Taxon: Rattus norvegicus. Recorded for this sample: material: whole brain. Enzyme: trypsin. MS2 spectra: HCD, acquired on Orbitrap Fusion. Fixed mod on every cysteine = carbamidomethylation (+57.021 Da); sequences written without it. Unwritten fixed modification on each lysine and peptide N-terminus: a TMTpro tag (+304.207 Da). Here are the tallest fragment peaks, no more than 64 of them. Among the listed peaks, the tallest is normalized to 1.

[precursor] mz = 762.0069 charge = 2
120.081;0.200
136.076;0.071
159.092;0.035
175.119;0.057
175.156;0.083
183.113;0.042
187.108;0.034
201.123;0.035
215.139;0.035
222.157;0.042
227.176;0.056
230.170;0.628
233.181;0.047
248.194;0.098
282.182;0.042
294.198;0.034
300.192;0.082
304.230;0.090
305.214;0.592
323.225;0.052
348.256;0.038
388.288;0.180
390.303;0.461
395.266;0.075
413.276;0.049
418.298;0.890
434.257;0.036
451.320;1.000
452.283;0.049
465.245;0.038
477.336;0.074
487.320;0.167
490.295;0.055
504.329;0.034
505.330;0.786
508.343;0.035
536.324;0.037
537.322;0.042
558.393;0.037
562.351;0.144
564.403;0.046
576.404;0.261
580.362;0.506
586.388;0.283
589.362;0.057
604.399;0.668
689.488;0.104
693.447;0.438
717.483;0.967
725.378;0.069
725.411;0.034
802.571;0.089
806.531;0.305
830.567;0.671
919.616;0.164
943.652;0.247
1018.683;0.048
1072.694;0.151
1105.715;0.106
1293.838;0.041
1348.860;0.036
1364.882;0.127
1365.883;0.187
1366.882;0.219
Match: LSVLLLEK
Probability correct: 99%
Molecular formula: C59[13C]14H129N11[15N]4O18
Calculated monoisotopic mass: 1521.9991 Da
Precursor mass error: +0.1 ppm
Matched intensity: 76%
From protein: Triokinase/FMN cyclase (Tkfc, Q4KLZ6)
Species: Rattus norvegicus
Precursor neutral mass: 1521.999 Da
Annotated peaks:
ion	m/z
y1	451.320
b4	717.483
b1	418.298
b2	505.330
b5	830.567
b3	604.399
intact tag	305.214
y2	580.362
a1	390.303
y3	693.447
y4	806.531
b3-H2O	586.388
a3	576.404
b6	943.652
b2-H2O	487.320
y5	919.616
b7	1072.694
y2-H2O	562.351
y7	1105.715
a4	689.488
a5	802.571
SVL internal	300.192
a2	477.336
LL internal	227.176
SVLL internal	413.276
y6	1018.683
SVL-H2O internal	282.182
SV internal	187.108